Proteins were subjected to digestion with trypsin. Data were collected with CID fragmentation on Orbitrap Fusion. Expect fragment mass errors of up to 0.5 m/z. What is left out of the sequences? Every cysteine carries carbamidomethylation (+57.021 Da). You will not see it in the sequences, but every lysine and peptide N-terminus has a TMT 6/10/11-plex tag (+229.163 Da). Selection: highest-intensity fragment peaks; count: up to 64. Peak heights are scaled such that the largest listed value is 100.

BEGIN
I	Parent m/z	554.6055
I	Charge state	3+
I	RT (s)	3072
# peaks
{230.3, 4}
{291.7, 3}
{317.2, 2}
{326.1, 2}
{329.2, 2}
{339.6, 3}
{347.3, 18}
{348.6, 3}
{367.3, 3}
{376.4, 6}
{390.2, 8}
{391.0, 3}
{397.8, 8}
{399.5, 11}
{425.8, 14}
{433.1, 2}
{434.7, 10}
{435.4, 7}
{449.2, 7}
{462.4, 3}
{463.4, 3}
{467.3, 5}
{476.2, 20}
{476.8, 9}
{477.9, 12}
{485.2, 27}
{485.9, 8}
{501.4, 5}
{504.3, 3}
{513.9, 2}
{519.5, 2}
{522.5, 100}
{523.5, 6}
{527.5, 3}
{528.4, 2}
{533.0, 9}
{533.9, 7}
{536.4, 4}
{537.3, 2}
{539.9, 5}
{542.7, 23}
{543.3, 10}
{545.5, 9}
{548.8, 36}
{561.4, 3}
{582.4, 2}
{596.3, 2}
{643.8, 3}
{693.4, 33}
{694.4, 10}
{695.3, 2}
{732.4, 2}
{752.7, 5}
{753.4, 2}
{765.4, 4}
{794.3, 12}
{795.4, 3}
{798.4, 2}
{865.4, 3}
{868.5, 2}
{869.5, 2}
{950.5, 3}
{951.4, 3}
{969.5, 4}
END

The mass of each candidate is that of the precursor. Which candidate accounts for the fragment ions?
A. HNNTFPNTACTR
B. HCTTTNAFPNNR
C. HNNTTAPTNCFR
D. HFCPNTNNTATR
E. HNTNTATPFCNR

Best fit: E
The number of matched b and y ions is 5 for A, 3 for B, 11 for C, 4 for D and 18 for E.

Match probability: 0.99
Annotated peaks: 347.3 is y5²⁺, 367.3 is b1, 397.8 is y6²⁺, 399.5 is b5²⁺, 425.8 is b6-H2O²⁺, 434.7 is b6²⁺, 449.2 is y3, 485.2 is b7²⁺, 548.8 is precursor-H2O³⁺, 582.4 is b3, 596.3 is y4, 693.4 is y5, 694.4 is y5 M+1, 794.3 is y6, 795.4 is y6 M+1, 865.4 is y7, 868.5 is b6, 969.5 is b7